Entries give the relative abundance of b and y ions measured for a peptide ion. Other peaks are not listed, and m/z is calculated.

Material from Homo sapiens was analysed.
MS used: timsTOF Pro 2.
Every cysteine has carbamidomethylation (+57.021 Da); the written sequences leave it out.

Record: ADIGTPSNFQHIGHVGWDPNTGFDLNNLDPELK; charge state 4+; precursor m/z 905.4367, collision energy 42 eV
357.177	77	b4
458.225	54	b5
486.292	77	y4
601.319	5	y5
714.403	52	y6
738.355	100	b14²⁺
828.446	10	y7
942.489	27	y8
1055.573	56	y9
1072.501	38	b20²⁺
1151.535	23	b22²⁺
1168.538	20	b11
1170.600	48	y10
1225.070	46	b23²⁺
1317.668	23	y11
1339.125	68	b25²⁺
1374.690	36	y12
1475.703	35	b14

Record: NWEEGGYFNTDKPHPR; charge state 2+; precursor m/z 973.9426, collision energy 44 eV
430.172	100	b3
506.283	100	y4
634.378	56	y5
673.258	47	b6
836.321	41	b7
850.453	81	y7
1097.432	92	b9
1111.564	34	y9
1331.649	66	y11

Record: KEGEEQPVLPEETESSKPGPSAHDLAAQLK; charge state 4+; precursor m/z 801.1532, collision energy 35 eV
573.251	54	b5
701.310	70	b6
803.931	100	y16²⁺
868.452	30	y17²⁺
983.497	72	y19²⁺
1010.515	49	b9
1096.545	62	y21²⁺
1154.053	67	b22²⁺
1304.696	46	y13

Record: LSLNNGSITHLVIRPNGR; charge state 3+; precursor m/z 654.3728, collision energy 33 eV
346.183	38	y3
428.250	63	b4
443.236	68	y4
462.791	50	y8²⁺
531.320	87	y9²⁺
575.814	21	b11²⁺
581.844	100	y10²⁺
599.315	15	b6
638.386	50	y11²⁺
681.891	50	b13²⁺
681.902	65	y12²⁺
710.413	51	y13²⁺
712.421	23	y6
767.434	52	y14²⁺
824.456	47	y15²⁺
880.998	51	y16²⁺
924.514	59	y17²⁺
924.574	33	y8

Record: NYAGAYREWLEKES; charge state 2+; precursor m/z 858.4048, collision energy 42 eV
278.114	53	b2
363.187	100	y3
406.172	75	b4
791.393	69	y6
1076.537	50	y8
1111.496	58	b9
1224.580	29	b10
1353.622	52	b11
1367.659	27	y11
1481.717	49	b12

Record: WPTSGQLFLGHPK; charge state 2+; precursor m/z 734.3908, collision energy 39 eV
244.166	60	y2
385.187	40	b3
529.241	30	b5
551.330	50	y5
657.299	23	b6
698.398	35	y6
770.383	49	b7
811.482	36	y7
917.452	49	b8
939.541	59	y8
996.562	41	y9
1030.536	41	b9
1083.595	100	y10
1184.642	43	y11
1281.695	26	y12

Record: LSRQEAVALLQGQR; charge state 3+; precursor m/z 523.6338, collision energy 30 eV
301.174	47	y5²⁺
303.178	34	y2
360.199	57	y3
428.238	55	b8²⁺
485.283	34	b4
488.258	100	y4
601.342	30	y5
614.326	42	b5
685.363	23	b6
714.426	39	y6
784.431	56	b7
785.463	31	y7
855.468	46	b8
968.552	22	b9
1081.636	39	b10

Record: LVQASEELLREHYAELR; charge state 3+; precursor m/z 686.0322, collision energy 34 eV
213.160	60	b2
288.203	91	y2
341.218	47	b3
650.362	70	y10²⁺
651.346	45	y5
779.405	66	y12²⁺
822.921	54	y13²⁺
858.439	100	y14²⁺
917.448	32	y7
922.469	57	y15²⁺
972.003	42	y16²⁺

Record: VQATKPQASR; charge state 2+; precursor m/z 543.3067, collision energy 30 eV
228.134	100	b2
558.299	71	y5
686.394	91	y6
858.479	29	y8
986.538	25	y9

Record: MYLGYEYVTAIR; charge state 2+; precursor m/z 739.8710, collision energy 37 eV
288.203	96	y2
295.111	69	b2
359.240	52	y3
408.195	100	b3
460.288	68	y4
465.217	49	b4
559.356	71	y5
628.280	74	b5
722.420	66	y6
757.323	48	b6
851.462	72	y7
920.386	56	b7
1014.525	28	y8
1071.547	99	y9
1184.631	56	y10
1347.694	13	y11

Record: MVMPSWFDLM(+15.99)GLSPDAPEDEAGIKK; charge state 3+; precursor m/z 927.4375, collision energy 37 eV
362.157	65	b3
493.761	100	y9²⁺
529.280	59	y10²⁺
546.241	62	b5
635.320	61	y12²⁺
732.321	53	b6
763.888	45	y15²⁺
879.389	64	b7
893.948	82	y17²⁺
986.515	43	y9
994.416	45	b8
1118.036	92	y20²⁺
1210.078	65	y22²⁺
1269.632	84	y12
1275.598	68	y23²⁺
1424.641	42	b12
1511.673	10	b13
1526.770	34	y15

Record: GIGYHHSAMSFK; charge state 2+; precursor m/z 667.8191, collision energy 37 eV
294.181	96	y2
381.213	89	y3
528.257	82	b5
665.315	64	b6
670.323	15	y6
752.347	57	b7
807.382	100	y7
823.385	60	b8
944.441	67	y8
954.425	66	b9
1041.457	47	b10
1107.504	20	y9
1164.526	51	y10
1188.526	52	b11

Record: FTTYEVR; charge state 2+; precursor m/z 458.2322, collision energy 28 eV
249.123	44	b2
274.187	9	y2
403.230	49	y3
566.293	59	y4
667.341	100	y5
768.389	56	y6

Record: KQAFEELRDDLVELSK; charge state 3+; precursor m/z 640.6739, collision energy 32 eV
501.772	91	b8²⁺
594.335	52	y10²⁺
658.856	46	y11²⁺
673.341	27	b11²⁺
688.424	48	y6
723.378	67	y12²⁺
733.352	11	b6
787.396	46	b13²⁺
796.912	100	y13²⁺
832.430	55	y14²⁺
843.938	35	b14²⁺
887.455	50	b15²⁺
896.460	92	y15²⁺
1232.591	41	b10